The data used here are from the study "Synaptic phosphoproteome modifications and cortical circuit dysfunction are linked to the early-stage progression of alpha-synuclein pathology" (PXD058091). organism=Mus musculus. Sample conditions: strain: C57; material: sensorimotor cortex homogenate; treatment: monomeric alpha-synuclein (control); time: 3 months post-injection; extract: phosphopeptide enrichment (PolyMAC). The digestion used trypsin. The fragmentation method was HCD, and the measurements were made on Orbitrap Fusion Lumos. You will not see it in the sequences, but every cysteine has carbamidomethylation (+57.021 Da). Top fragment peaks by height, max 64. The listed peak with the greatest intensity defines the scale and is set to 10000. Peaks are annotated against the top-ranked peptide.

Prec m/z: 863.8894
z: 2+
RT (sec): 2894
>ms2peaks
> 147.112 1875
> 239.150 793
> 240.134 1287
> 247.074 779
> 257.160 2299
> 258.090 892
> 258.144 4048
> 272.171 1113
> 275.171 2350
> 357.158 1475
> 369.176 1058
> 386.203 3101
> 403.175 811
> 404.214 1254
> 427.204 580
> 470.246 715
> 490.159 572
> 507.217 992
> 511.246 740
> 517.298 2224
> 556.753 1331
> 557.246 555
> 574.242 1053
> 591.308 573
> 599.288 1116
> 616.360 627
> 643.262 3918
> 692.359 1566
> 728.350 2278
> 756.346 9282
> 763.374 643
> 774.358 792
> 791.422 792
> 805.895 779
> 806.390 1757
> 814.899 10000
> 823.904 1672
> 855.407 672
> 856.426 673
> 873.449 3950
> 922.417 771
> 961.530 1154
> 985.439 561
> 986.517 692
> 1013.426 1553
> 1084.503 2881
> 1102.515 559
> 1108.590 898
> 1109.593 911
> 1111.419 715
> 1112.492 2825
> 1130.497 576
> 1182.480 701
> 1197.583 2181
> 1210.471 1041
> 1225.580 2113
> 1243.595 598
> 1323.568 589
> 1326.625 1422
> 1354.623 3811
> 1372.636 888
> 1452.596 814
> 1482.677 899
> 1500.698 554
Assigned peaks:
- 147.112: y1
- 275.171: y2
- 404.214: y3
- 517.298: y4
- 616.360: y5
- 873.449: y7
- 247.074: b2
- 403.175: b3
- 574.242: b5
- 1210.471: b10
- 1323.568: b11
- 1452.596: b12
- 257.160: y2-H2O
- 258.144: y2-NH3
- 386.203: y3-H2O
- 856.426: y7-NH3
- 643.262: b6-H3PO4
- 756.346: b7-H3PO4
- 427.204: b8-H3PO4++
- 1013.426: b9-H3PO4
- 507.217: b9-H3PO4++
- 1112.492: b10-H3PO4
- 556.753: b10-H3PO4++
- 1225.580: b11-H3PO4
- 1354.623: b12-H3PO4
- 1482.677: b13-H3PO4
- 1182.480: a10
- 814.899: parent-H3PO4++
- 258.090: int. PC
- 357.158: int. PCV
- 470.246: int. LPCV
- 599.288: int. PCVLE
Possible sequences:
#1 MDRGNS(ph)LPCVLEQK [very high, 99%]
Molecular formula: C67H116N21O26PS2
Theoretical neutral mass: 1725.7579 Da
Matched intensity: 68%
Bonds covered: 9 of 13
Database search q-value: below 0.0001
Protein match: Dematin (Dmtn, Q9WV69)
Protein positions: 328-341
Taxon: Mus musculus
Precursor neutral mass: 1725.764 Da